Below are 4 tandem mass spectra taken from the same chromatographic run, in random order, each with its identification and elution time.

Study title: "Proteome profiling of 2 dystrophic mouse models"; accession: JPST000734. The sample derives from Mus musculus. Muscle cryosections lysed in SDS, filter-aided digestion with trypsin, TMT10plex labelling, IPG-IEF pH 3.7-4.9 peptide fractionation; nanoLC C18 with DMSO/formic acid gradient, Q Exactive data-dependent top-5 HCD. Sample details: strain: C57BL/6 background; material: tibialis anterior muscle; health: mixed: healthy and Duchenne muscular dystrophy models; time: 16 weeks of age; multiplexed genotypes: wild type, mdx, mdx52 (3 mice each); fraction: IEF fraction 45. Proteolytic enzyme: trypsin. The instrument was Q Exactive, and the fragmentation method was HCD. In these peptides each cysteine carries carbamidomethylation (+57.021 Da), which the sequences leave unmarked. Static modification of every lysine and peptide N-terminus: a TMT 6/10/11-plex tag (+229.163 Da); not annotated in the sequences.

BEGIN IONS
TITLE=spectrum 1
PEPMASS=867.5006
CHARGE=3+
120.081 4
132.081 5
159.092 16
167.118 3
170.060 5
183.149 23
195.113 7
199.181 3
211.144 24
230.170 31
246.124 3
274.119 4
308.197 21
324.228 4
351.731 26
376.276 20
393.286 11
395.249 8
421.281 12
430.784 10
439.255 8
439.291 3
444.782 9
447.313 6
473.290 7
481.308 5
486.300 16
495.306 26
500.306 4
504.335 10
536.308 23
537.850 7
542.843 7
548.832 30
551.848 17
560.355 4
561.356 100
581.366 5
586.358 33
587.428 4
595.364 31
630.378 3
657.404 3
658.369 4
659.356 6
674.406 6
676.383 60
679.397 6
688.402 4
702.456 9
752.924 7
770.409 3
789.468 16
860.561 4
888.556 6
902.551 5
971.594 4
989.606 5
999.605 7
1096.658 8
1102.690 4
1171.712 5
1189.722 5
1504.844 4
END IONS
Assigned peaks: 159.092: immonium W, 167.118: internal-PP-CO, 183.149: internal-PL-CO, 195.113: internal-PP, 211.144: internal-PL, 230.170: tag ion, 246.124: internal-SW-CO, 274.119: internal-SW, 308.197: internal-PPL, 324.228: internal-PLI, 351.731: b2++, 376.276: y1, 395.249: b3++, 421.281: internal-PPLI, 439.255: internal-PLID, 444.782: b4++, 447.313: y2, 486.300: b5-H2O++, 495.306: b5++, 500.306: y8++, 504.335: y3, 536.308: internal-PPLID, 542.843: b6-H2O++, 548.832: y9++, 551.848: b6++, 561.356: y4, 586.358: b7-H2O++, 587.428: b1, 595.364: b7++, 658.369: y5-H2O, 659.356: y5-NH3, 676.383: y5, 679.397: b8-H2O++, 688.402: b8++, 702.456: b2, 752.924: b9++, 789.468: y6, 860.561: a4, 888.556: b4, 902.551: y7, 971.594: b5-H2O, 989.606: b5, 999.605: y8, 1096.658: y9, 1102.690: b6, 1171.712: b7-H2O, 1189.722: b7, 1504.844: b9
Possible sequences:
1) KDSVTLSWEPPLIDGGAK: 99%
Retention time: 53.5 min

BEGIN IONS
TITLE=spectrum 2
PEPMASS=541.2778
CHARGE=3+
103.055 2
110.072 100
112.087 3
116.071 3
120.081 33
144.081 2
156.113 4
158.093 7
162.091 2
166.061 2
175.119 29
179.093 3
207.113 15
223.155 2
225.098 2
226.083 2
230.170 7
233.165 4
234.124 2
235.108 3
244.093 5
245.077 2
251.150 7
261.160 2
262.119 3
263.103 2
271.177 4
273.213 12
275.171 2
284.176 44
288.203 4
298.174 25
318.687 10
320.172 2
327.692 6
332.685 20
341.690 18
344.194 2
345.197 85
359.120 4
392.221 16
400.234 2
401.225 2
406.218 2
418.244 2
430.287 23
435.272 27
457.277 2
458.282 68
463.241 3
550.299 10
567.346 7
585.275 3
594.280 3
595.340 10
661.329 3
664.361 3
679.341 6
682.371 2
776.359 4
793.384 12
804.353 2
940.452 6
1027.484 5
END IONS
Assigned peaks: 110.072: immonium H, 112.087: immonium R-NH3, 120.081: immonium F, 158.093: y1-NH3, 175.119: y1, 207.113: internal-SF-CO, 223.155: internal-LH-CO, 225.098: internal-HS, 226.083: internal-NE-H2O, 230.170: tag ion, 233.165: internal-FL-CO, 234.124: internal-FN-CO, 235.108: internal-SF, 244.093: internal-NE, 245.077: internal-ED, 251.150: internal-LH, 261.160: internal-FL, 262.119: internal-FN, 263.103: internal-DF, 271.177: y2-NH3, 288.203: y2, 298.174: b3++, 332.685: b4-H2O++, 341.690: b4++, 345.197: b1, 359.120: internal-NED, 406.218: b5-H2O++, 418.244: y3-NH3, 430.287: a2, 435.272: y3, 458.282: b2, 463.241: b6-H2O++, 550.299: y4, 567.346: a3, 585.275: b8-H2O++, 594.280: b8++, 595.340: b3, 661.329: y5-H2O, 664.361: b4-H2O, 679.341: y5, 682.371: b4, 776.359: y6-NH3, 793.384: y6, 940.452: y7, 1027.484: y8
Possible sequences:
1) DLHSFNEDFLR: 99%
Retention time: 45.9 min

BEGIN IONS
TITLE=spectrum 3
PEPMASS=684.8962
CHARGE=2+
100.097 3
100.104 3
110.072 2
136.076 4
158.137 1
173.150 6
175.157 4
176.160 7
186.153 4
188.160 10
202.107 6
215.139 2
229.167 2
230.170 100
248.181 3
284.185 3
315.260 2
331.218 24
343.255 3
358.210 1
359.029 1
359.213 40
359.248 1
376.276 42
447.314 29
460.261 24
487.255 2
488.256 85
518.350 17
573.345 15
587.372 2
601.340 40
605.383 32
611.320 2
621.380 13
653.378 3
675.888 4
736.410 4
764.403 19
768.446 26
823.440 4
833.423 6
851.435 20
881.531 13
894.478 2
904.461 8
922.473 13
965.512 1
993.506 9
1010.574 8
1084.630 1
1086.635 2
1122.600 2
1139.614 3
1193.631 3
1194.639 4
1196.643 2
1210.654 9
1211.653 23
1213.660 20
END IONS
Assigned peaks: 136.076: immonium Y, 230.170: tag ion, 331.218: a1, 359.213: b1, 359.248: y1-NH3, 376.276: y1, 447.314: y2, 460.261: a2, 488.256: b2, 518.350: y3, 573.345: a3, 587.372: y4-H2O, 601.340: b3, 605.383: y4, 675.888: prec-H2O++, 736.410: a4, 764.403: b4, 768.446: y5, 823.440: a5, 833.423: b5-H2O, 851.435: b5, 881.531: y6, 894.478: a6, 904.461: b6-H2O, 922.473: b6, 965.512: a7, 993.506: b7, 1010.574: y7
Possible sequences:
1) EEIYSAAK: 99%
Retention time: 33.6 min

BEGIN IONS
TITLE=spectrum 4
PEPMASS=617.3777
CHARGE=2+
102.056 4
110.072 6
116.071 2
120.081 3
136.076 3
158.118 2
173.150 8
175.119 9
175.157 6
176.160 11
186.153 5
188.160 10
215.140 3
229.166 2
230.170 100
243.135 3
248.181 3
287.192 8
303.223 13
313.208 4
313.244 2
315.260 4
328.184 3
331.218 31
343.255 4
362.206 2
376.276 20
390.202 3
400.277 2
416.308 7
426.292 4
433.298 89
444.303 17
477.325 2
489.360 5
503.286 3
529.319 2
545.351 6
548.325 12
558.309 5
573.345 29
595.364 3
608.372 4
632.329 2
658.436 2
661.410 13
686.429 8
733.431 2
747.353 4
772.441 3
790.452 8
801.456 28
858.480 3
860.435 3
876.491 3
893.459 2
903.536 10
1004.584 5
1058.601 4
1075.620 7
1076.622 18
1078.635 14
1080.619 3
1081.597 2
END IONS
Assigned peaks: 102.056: immonium E, 215.140: internal-IE-CO, 230.170: tag ion, 243.135: internal-IE, 303.223: a1, 331.218: b1, 376.276: y1, 416.308: a2, 426.292: b2-H2O, 433.298: y2, 444.303: b2, 545.351: a3, 548.325: y3, 573.345: b3, 608.372: prec-H2O++, 658.436: a4, 661.410: y4, 686.429: b4, 772.441: y5-H2O, 790.452: y5, 801.456: b5, 858.480: b6, 903.536: y6
Possible sequences:
1) TIELDGK: 90%
2) TLEIDGK: 5%
Mass alone cannot separate the I and L versions.
Retention time: 39.1 min